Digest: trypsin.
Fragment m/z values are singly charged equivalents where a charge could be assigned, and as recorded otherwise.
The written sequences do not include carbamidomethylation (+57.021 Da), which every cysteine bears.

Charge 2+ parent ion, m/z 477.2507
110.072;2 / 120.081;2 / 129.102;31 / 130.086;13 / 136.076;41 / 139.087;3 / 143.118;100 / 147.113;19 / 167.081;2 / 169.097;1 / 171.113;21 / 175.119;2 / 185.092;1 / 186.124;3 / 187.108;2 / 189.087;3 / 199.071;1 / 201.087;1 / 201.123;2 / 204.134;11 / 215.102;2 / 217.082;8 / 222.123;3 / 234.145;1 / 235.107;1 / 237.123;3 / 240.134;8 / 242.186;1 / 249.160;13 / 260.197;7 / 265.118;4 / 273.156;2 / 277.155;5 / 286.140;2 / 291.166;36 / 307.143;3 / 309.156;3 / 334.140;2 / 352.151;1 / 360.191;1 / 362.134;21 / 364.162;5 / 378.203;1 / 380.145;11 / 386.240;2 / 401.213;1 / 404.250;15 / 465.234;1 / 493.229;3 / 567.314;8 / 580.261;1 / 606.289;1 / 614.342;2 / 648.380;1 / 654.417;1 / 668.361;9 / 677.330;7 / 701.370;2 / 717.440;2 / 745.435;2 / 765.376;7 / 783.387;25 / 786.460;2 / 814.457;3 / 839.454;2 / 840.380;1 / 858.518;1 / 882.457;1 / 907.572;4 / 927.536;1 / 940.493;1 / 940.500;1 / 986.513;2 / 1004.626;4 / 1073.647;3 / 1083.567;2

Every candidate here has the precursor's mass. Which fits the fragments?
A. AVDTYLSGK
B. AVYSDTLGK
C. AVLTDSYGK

Choose A, AVDTYLSGK. Looking at matched b and y ions, we get 10 for A, 5 for B and 5 for C.

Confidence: firm
Annotated peaks: 147.11 y1+, 204.13 y2+, 291.17 y3+, 404.25 y4+, 567.31 y5+, 668.36 y6+, 783.39 y7+, 882.46 y8+, 171.11 b2+, 286.14 b3+, 129.10 y1-H2O+, 130.09 y1-NH3+, 186.12 y2-H2O+, 187.11 y2-NH3+, 273.16 y3-H2O+, 386.24 y4-H2O+, 765.38 y7-H2O+, 143.12 a2+, 189.09 int DT-CO, 199.07 int DT-H2O, 201.12 int LS, 215.10 int VD, 217.08 int DT, 237.12 int TY-CO, 249.16 int YL-CO, 265.12 int TY, 277.16 int YL, 360.19 int TYL-H2O, 362.13 int DTY-H2O, 378.20 int TYL, 380.15 int DTY, 465.23 int TYLS, 493.23 int DTYL, 136.08 immonium Y